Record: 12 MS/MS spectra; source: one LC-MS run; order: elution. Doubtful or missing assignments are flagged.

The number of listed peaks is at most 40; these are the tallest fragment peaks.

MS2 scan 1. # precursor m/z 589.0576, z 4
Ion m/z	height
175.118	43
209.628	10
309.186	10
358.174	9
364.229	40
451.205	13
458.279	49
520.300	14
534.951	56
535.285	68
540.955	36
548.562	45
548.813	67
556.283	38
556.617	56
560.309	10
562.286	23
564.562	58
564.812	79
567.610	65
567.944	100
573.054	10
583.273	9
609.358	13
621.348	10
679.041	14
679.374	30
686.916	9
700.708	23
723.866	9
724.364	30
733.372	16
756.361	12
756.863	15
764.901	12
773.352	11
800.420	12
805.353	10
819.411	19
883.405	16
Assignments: y1 at 175.118, y3(2+) at 209.628, y6(2+) at 364.229, b2 at 520.300, precursor-H3PO4(4+) at 564.562, precursor-H3PO4(4+) M+1 at 564.812, precursor-CH4SO(4+) at 573.054, b3 at 621.348, y10-H3PO4(2+) at 686.916, b9-H3PO4(2+) at 764.901, b5-CH4SO at 819.411, b5 at 883.405
ID: [+304.2071]-TNTM[+15.9949]N[+0.9840]GS[+79.9663]K[+304.2071]SPVISRR
Reliability: about even
Competing matches: [+304.2071]-TNTM[+15.9949]NGSK[+304.2071]S[+79.9663]PVISRR picked at isotope +1 (less likely)

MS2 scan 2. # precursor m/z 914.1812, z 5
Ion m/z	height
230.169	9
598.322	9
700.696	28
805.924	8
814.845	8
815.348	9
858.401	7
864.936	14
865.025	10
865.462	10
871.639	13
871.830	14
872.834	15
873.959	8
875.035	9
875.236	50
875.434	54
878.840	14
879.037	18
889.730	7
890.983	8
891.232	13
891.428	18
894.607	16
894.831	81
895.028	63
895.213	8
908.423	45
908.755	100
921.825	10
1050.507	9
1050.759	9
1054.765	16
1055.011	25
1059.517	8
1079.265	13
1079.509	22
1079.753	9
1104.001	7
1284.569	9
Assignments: b3-H3PO4 at 598.322, y12(2+) at 858.401, b12-H3PO4(2+) at 872.834, y21(3+) at 908.423, y21(3+) M+1 at 908.755, b12(2+) at 921.825
ID: [+304.2071]-HSS[+79.9663]PHQS[+79.9663]EDEEDPRNGPLEEDGERYDEDEEAAK[+304.2071] picked at isotope +2
Reliability: less likely
Competing matches: [+304.2071]-HS[+79.9663]SPHQS[+79.9663]EDEEDPRN[+0.9840]GPLEEDGERYDEDEEAAK[+304.2071] picked at isotope +1 (less likely); [+304.2071]-HS[+79.9663]SPHQS[+79.9663]EDEEDPRNGPLEEDGERYDEDEEAAK[+304.2071] picked at isotope +2 (less likely); [+304.2071]-HS[+79.9663]S[+79.9663]PHQSEDEEDPRNGPLEEDGERYDEDEEAAK[+304.2071] picked at isotope +2 (less likely)

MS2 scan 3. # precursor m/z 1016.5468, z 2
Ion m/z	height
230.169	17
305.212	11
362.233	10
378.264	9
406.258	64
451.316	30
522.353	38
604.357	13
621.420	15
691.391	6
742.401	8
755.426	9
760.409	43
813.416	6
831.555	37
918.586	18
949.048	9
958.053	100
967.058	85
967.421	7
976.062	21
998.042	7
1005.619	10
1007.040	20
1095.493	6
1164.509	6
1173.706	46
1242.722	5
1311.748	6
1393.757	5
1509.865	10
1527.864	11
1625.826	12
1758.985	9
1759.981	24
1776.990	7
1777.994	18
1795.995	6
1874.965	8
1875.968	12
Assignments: cleaved tag at 305.212, a1 at 378.264, b1 at 406.258, y1 at 451.316, y2 at 522.353, b3 at 604.357, y3 at 621.420, b4 at 691.391, b5-H3PO4 at 760.409, y13(2+) at 813.416, y5 at 831.555, y6 at 918.586, precursor-H3PO4(2+) at 967.058, y7 at 1005.619, precursor-H2O(2+) at 1007.040, b8-H2O at 1095.493, y9 at 1173.706, y10-H3PO4 at 1242.722, y13-H3PO4 at 1527.864, y13 at 1625.826
ID: [+304.2071]-TPTSS[+79.9663]PASSPLVAK[+304.2071] picked at isotope +1
Reliability: almost certain
Matched intensity: 62% | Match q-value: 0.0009 | Protein: Ribosomal RNA processing protein 1 homolog B (RRP1B, Q14684) | Order not shown by the fragments: P2-T3, P6-A7, P10-L11

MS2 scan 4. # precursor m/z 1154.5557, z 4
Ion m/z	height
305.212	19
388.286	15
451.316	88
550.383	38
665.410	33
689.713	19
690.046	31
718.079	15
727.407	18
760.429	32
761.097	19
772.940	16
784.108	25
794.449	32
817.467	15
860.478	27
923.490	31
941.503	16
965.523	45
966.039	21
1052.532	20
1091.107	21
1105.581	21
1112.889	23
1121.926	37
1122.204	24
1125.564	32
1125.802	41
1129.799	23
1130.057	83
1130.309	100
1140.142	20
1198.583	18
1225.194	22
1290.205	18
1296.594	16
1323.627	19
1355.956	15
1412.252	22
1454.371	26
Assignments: cleaved tag at 305.212, y1 at 451.316, y2 at 550.383, y3 at 665.410, b14(3+) at 689.713, b14(3+) M+1 at 690.046, b15(3+) at 727.407, b16(3+) at 760.429, b9(2+) at 772.940, b17(3+) at 784.108, y4 at 794.449, y5 at 923.490, b21(3+) at 941.503, y6 at 1052.532, b16(2+) at 1140.142, b18(2+) at 1225.194, y8 at 1296.594
ID: [+304.2071]-LK[+304.2071]C[+57.0215]GSGPVHISGQHLVAVEEDAES[+79.9663]EDEEEEDVK[+304.2071] picked at isotope +1
Reliability: more likely than not
Competing matches: [+304.2071]-LK[+304.2071]C[+57.0215]GSGPVHISGQ[+0.9840]HLVAVEEDAES[+79.9663]EDEEEEDVK[+304.2071] (less likely)
Protein: Nucleophosmin (NPM1, P06748)

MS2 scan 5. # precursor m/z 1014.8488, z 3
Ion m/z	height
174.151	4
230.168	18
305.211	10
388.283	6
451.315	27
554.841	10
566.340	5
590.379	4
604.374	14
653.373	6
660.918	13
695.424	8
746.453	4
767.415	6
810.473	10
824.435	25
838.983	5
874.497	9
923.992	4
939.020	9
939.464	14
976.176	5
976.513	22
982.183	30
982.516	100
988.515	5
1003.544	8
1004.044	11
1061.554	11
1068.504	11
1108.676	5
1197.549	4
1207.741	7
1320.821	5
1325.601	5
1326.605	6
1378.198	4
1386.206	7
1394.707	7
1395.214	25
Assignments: cleaved tag at 305.211, y1 at 451.315, b4(2+) at 554.841, y2 at 566.340, b5(2+) at 604.374, y3 at 653.373, b6(2+) at 660.918, b7-H2O(2+) at 695.424, y4 at 767.415, b9-H3PO4(2+) at 810.473, y5 at 824.435, b10-H3PO4(2+) at 838.983, b11-H3PO4(2+) at 874.497, b12-H3PO4(2+) at 939.020, y6 at 939.464, precursor-H3PO4(3+) at 982.183, precursor-H3PO4(3+) M+1 at 982.516, b13-H3PO4(2+) at 1003.544, b13-H3PO4(2+) M+1 at 1004.044, y7 at 1068.504, b4 at 1108.676, y8 at 1197.549, b5 at 1207.741, b6 at 1320.821, y10 at 1325.601, y10 M+1 at 1326.605
ID: [+304.2071]-K[+304.2071]LEEVLST[+79.9663]EGAEEN[+0.9840]GNSDK[+304.2071]
Reliability: highly likely
Precursor error: -0.6 ppm | Matched intensity: 74% | Order not shown by the fragments: K1-E4, S7-E9, G10-A11

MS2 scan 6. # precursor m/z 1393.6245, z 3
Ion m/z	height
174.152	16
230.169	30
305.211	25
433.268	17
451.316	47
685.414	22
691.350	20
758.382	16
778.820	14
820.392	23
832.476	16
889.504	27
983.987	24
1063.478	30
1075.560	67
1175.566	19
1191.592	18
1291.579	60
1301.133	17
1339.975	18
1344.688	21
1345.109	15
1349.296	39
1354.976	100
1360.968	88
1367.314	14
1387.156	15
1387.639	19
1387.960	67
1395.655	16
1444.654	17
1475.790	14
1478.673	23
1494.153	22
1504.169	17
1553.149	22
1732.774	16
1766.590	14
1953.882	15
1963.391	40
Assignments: cleaved tag at 305.211, b1 at 433.268, y1 at 451.316, y3 at 685.414, b3 at 691.350, b4 at 820.392, y4 at 832.476, y5 at 889.504, b12(2+) at 983.987, b6 at 1063.478, y7 at 1075.560, b8 at 1291.579
ID: [+304.2071]-QEEEQDLDGEK[+304.2071]GPSS[+79.9663]EGPEEEDGEGFSFK[+304.2071] picked at isotope +1
Reliability: about even
Competing matches: [+304.2071]-QEEEQDLDGEK[+304.2071]GPS[+79.9663]SEGPEEEDGEGFSFK[+304.2071] picked at isotope +1 (about even)
Protein: Matrix-remodeling-associated protein 7 (MXRA7, P84157)

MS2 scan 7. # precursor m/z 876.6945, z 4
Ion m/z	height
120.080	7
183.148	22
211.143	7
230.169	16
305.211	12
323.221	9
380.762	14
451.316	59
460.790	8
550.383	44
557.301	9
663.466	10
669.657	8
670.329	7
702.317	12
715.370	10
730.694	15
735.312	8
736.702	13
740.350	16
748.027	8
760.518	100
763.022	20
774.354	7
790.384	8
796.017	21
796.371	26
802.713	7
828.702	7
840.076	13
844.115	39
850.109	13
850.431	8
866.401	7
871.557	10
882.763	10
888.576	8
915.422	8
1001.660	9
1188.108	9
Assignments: internal PI-CO at 183.148, internal PI at 211.143, cleaved tag at 305.211, y4(2+) at 380.762, y1 at 451.316, b3-H3PO4(2+) at 460.790, y2 at 550.383, y3 at 663.466, y4 at 760.518, y5-NH3 at 871.557, y5 at 888.576, y6 at 1001.660
ID: [+304.2071]-NK[+304.2071]S[+79.9663]TSSAM[+15.9949]SGS[+79.9663]HQDLSVIQPIVK[+304.2071] picked at isotope +1
Reliability: less likely
Competing matches: [+304.2071]-NK[+304.2071]S[+79.9663]TSSAM[+15.9949]SGSHQDLS[+79.9663]VIQPIVK[+304.2071] picked at isotope +1 (less likely); [+304.2071]-NK[+304.2071]S[+79.9663]TSSAM[+15.9949]S[+79.9663]GSHQDLSVIQPIVK[+304.2071] picked at isotope +1 (less likely); [+304.2071]-NK[+304.2071]S[+79.9663]TSS[+79.9663]AM[+15.9949]SGSHQDLSVIQPIVK[+304.2071] picked at isotope +1 (less likely)

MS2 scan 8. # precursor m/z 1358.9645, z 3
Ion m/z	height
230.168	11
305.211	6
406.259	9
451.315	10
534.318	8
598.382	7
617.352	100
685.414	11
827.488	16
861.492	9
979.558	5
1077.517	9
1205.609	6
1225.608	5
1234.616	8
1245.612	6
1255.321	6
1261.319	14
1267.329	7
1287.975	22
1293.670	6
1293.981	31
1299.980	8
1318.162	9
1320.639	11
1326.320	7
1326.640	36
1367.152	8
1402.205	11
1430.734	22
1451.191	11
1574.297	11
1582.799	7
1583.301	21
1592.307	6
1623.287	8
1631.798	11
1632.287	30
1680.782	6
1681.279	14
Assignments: cleaved tag at 305.211, b1 at 406.259, y1 at 451.315, b2 at 534.318, y2 at 598.382, b3-H3PO4 at 617.352, y3 at 685.414, y5 at 827.488, b7-H3PO4 at 1077.517, y8 at 1234.616, b9-H3PO4 at 1245.612, precursor-H3PO4(3+) at 1326.320, y10 at 1430.734, y27-H3PO4(2+) at 1631.798, y27-H3PO4(2+) M+1 at 1632.287, y27(2+) at 1680.782, y27(2+) M+1 at 1681.279
ID: [+304.2071]-TQT[+79.9663]PPVS[+79.9663]PAPQPTEERLPSS[+79.9663]PVYEDAASFK[+304.2071]
Reliability: more likely than not
Competing matches: [+304.2071]-TQT[+79.9663]PPVS[+79.9663]PAPQPTEERLPS[+79.9663]SPVYEDAASFK[+304.2071] (less likely)
Protein: Src substrate cortactin (CTTN, Q14247)

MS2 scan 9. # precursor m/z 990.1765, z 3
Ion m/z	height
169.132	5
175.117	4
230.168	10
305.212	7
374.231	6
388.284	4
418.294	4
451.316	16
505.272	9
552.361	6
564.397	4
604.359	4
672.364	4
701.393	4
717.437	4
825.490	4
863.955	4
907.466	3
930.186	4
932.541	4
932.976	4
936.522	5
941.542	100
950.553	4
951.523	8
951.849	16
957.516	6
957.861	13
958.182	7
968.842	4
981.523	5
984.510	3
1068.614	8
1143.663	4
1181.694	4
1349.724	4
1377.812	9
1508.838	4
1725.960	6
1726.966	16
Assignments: cleaved tag at 305.212, b1 at 418.294, y1 at 451.316, y2 at 564.397, b3 at 604.359, b9(2+) at 672.364, b4 at 717.437
ID: [+304.2071]-LGELTM[+15.9949]QLHPVADSS[+79.9663]PAGAQIK[+304.2071] picked at isotope +1
Reliability: about even
Competing matches: [+304.2071]-LGELTM[+15.9949]QLHPVADS[+79.9663]SPAGAQIK[+304.2071] picked at isotope +1 (less likely)

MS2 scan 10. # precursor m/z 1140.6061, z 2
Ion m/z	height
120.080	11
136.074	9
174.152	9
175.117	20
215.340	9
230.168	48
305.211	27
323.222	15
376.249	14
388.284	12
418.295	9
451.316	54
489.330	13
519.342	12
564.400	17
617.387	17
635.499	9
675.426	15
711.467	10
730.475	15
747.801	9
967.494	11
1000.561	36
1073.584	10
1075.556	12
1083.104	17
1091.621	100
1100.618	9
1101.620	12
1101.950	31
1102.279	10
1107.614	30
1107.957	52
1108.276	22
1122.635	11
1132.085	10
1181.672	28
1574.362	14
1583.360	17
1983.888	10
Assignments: immonium F at 120.080, cleaved tag at 305.211, b1 at 376.249, y1 at 451.316, b2 at 489.330, y2 at 564.400, b3 at 617.387, y3 at 711.467, b4 at 730.475, b7-H3PO4 at 1000.561, y9 at 1181.672
ID: [+304.2071]-ALQLSNS[+79.9663]PGASSAFLK[+304.2071] picked at isotope +1
Reliability: more likely than not
Competing matches: [+304.2071]-ALQLS[+79.9663]NSPGASSAFLK[+304.2071] picked at isotope +1 (less likely)
Protein: A-kinase anchor protein 13 (AKAP13, Q12802)

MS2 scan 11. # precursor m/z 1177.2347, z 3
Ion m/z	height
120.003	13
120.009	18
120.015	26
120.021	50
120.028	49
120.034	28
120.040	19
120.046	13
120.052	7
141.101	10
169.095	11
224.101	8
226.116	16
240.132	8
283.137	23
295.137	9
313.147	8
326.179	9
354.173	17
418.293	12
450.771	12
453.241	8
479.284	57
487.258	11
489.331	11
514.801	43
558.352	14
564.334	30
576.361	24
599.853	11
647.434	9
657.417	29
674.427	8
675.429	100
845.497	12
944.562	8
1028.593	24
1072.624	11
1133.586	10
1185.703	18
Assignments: b5(2+) at 450.771, b6(2+) at 479.284, b7(2+) at 514.801, b7 at 1028.593
ID: [+304.2071]-ERRPGGAGGPPIQDEDEGEEGPTEPPPAEPR picked at isotope +2
Reliability: about even

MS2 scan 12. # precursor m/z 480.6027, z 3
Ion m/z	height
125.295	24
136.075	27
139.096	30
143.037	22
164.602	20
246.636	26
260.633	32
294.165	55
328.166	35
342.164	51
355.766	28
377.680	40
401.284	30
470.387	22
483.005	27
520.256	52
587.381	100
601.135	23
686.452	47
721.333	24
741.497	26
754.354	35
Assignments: y3 at 401.284, y6 at 686.452, b4 at 754.354
ID: [+304.2071]-SC[+57.0215]MAATLRII
Reliability: about even

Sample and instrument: The study covers Homo sapiens and Bos taurus. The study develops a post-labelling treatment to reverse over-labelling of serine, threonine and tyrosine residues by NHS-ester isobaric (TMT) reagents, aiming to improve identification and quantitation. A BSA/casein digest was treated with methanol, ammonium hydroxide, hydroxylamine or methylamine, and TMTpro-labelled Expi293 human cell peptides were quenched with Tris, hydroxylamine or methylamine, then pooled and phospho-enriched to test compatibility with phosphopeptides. Digestion was done with trypsin. Data were collected with HCD fragmentation on Orbitrap Ascend.